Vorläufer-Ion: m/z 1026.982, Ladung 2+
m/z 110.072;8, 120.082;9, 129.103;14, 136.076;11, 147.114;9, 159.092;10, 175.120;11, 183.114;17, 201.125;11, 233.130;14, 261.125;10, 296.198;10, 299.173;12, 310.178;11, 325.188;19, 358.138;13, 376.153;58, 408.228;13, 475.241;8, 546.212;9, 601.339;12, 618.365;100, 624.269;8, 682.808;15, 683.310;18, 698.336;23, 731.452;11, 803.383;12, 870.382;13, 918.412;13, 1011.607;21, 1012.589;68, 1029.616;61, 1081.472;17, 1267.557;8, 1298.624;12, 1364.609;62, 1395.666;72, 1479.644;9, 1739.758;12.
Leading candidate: VTLPYDPWYDEAQHYR (confidence 0.99)
Calculated monoisotopic mass: 2051.9377 Da; Explained intensity: 38%; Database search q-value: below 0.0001; Protein match: Mitochondrial inner membrane i-AAA protease complex subunit MGR1 (MGR1, Q5AHC2); Position in protein: 146-161; Protein's organism: Candida albicans; Order taken from the database: V1-T2, P4-Y5, E11-Q13, H14-Y15
Annotation: {"110.07": "Imm-H", "136.08": "Imm-Y", "159.09": "Imm-W", "175.12": "y1", "183.11": "b2-H2O", "201.13": "b2", "296.20": "b3-H2O", "376.15": "int PYD", "475.24": "y3", "682.81": "y10++", "683.31": "y10++ iso1", "803.38": "y6", "870.38": "y13++", "918.41": "y7", "1081.47": "y8", "1267.56": "y9", "1364.61": "y10", "1479.64": "y11", "1739.76": "y13"}

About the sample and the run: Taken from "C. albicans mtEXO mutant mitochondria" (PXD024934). The sample material stems from Candida albicans. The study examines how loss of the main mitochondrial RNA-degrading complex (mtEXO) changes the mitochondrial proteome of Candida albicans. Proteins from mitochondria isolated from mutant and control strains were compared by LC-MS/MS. The sample: material: isolated mitochondria; extract: FASP trypsin digest. The protease used was trypsin. Note that the data were acquired on LTQ Orbitrap Elite with HCD fragmentation.